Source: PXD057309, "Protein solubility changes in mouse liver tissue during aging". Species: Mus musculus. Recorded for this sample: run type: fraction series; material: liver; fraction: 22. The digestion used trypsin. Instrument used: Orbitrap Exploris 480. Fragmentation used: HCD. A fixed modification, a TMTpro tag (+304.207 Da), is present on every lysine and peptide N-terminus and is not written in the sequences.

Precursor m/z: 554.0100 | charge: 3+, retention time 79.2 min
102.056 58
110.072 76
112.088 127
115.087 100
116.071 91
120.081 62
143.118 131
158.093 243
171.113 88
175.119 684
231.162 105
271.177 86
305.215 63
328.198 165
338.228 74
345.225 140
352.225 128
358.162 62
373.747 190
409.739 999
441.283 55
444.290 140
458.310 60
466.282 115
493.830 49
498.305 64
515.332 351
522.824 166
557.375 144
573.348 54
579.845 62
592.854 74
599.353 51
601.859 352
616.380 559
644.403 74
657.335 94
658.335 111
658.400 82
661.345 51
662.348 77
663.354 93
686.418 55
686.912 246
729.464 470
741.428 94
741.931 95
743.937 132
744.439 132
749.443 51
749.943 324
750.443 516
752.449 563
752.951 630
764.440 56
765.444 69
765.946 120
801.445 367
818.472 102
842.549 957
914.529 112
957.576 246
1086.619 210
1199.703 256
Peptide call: RLEDILTGLGLR (confidence 99%)
PTMs: only the fixed ones
Elemental formula: C67[13C]7H131N19[15N]2O21
Calculated monoisotopic mass: 1659.0004 Da
Error: +4.7 ppm
Share of listed intensity explained: 67%
Bond coverage: 11 of 11
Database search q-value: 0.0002
Protein match: Haloacid dehalogenase-like hydrolase domain-containing protein 3 (Hdhd3, Q9CYW4)
Position in protein: 140-151
Order not shown by the fragments: none
What each peak is:
102.06,E immonium
112.09,R-NH3 immonium
143.12,internal GL-CO
158.09,y1-NH3
171.11,internal GL
175.12,y1
231.16,b1++
271.18,y2-NH3
305.22,cleaved tag
328.20,y3-NH3
345.23,y3
352.23,b3++
358.16,internal LED
409.74,b4++
441.28,y4-NH3
458.31,y4
466.28,b5++
498.31,y5-NH3
515.33,y5
522.82,b6++
557.38,b2-NH3
573.35,b7++
592.85,b8-H2O++
599.35,y6-NH3
601.86,b8++
616.38,y6
658.40,b9++
686.42,b3-NH3
686.91,b10++
729.46,y7
801.45,b4-NH3
818.47,b4
842.55,y8
914.53,b5-NH3
957.58,y9
1086.62,y10
1199.70,y11